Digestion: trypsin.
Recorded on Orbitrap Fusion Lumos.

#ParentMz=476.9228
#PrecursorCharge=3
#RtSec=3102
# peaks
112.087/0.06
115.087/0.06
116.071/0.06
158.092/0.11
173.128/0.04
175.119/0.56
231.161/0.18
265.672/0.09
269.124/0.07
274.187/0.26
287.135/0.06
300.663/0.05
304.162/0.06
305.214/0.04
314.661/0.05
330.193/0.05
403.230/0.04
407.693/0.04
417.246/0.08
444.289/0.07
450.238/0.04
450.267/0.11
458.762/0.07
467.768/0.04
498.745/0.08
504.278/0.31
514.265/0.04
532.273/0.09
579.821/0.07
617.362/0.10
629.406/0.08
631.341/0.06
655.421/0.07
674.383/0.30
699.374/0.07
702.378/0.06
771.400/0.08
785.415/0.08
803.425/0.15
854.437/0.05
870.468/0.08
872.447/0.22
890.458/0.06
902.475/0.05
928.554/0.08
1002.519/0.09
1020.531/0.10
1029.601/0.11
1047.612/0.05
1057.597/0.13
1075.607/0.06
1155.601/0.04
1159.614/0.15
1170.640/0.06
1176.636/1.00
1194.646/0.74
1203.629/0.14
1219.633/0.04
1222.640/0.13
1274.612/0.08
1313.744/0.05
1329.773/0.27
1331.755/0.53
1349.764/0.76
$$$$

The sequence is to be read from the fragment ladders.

The 3+ precursor at m/z 476.9228 corresponds to a neutral mass of 1427.747 Da.

y ladder, read from the C-terminal end, beginning with water plus a proton (19.018):
y1 175.119: +156.101 = R
y2 274.187: +99.068 = V
y3 403.230: +129.043 = E
y4 532.273: +129.043 = E
y5 631.341: +99.068 = V
y6 702.378: +71.037 = A
Step from the last y ion to MH+: 726.38 = a stretch of undetermined residues

Combined: <gap 726.38>AVEEVR. These steps give only the mass of each gap.

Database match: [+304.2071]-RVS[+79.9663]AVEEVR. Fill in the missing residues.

- [+304.2071]-RVS[+79.9663]: calculated 726.375, observed 726.38
Whole peptide: calculated 1427.746 Da, measured 1427.747.

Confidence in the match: firm, 99%
Assigned peaks: 112.087 -> R-17 immonium, 158.092 -> y1-17, 175.119 -> y1, 231.161 -> b1(2+), 274.187 -> y2, 305.214 -> cleaved tag, 403.230 -> y3, 514.265 -> y4-18, 532.273 -> y4, 629.406 -> b3-98, 631.341 -> y5, 702.378 -> y6, 771.400 -> y7-98, 870.468 -> y8-98, 928.554 -> b6-98, 1057.597 -> b7-98